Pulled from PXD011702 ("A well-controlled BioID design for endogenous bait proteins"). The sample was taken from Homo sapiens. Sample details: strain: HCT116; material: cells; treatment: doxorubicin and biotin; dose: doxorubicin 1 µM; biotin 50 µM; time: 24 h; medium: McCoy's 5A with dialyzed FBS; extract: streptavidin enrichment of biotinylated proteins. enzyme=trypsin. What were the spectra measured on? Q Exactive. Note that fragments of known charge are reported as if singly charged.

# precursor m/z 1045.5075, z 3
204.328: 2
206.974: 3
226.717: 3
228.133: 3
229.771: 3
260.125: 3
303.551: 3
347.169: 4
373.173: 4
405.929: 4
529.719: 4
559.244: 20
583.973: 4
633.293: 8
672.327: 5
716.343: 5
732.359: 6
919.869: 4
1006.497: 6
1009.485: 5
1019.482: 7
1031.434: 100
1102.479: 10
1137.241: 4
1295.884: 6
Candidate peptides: {"DNLHQIDAVEGPAAFLDILAPPYDPDDGR": "60%"}
Observed mass: 3133.501 Da
Fragment annotation:
y9	1031.434
y5	559.244
y10	1102.479
b9	1006.497
b14++	716.343
b13-NH3++	672.327
y3	347.169
internal NL	228.133